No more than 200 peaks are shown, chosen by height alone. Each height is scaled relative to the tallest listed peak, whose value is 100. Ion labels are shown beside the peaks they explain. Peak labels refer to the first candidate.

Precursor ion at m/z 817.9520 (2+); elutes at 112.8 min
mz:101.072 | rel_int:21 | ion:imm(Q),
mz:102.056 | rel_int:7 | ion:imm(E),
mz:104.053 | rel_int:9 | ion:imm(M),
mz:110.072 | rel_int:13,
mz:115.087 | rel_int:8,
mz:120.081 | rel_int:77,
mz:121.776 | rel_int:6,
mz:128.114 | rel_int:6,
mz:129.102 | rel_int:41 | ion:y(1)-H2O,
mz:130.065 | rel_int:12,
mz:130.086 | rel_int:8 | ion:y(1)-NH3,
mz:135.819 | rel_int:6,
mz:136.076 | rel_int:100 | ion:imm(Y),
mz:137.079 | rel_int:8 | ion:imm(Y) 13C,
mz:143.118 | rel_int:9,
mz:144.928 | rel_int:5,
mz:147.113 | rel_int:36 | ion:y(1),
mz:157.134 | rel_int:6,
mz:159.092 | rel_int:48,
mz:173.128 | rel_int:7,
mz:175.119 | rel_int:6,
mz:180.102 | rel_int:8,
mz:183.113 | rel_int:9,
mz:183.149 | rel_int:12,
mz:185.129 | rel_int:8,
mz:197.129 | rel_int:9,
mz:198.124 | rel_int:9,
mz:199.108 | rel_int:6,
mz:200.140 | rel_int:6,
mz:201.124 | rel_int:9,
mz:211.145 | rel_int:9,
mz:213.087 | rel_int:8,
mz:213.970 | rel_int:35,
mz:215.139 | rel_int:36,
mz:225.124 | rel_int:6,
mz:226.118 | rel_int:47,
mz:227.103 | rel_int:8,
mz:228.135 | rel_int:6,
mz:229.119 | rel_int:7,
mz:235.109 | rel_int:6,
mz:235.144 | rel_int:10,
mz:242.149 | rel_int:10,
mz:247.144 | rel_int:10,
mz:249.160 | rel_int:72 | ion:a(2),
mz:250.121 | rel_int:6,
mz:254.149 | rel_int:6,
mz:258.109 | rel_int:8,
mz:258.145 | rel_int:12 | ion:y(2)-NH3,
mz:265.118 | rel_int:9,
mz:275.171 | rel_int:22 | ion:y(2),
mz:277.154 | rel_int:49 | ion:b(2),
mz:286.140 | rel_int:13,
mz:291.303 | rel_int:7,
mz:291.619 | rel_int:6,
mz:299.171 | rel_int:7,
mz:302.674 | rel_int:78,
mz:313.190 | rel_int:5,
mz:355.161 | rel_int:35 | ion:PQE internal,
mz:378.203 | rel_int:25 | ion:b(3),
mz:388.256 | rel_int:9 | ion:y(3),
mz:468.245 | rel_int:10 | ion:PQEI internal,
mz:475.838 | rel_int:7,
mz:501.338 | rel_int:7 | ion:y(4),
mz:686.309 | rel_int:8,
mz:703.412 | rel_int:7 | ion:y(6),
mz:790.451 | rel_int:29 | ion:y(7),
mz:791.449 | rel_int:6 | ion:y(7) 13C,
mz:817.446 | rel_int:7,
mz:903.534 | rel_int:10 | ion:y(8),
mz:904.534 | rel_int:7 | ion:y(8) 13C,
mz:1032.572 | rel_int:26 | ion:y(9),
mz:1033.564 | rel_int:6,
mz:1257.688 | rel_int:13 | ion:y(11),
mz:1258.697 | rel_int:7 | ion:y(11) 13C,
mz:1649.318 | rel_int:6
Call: LYTPQEISAMILQK
Estimated confidence: fairly high, 90%
PTMs: none
Molecular formula: C74H123N17O22S
Calculated monoisotopic mass: 1633.8749 Da
Precursor mass error: +8.9 ppm
Explained intensity: 47%
Backbone bonds with an ion: 10 of 13
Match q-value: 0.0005

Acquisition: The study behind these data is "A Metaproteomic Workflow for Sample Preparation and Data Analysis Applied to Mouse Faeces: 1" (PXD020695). Experimental condition: organism: mouse gut metagenome; material: faeces. Enzymatic digestion was performed using trypsin. Note that the data were acquired on Q Exactive HF with HCD fragmentation.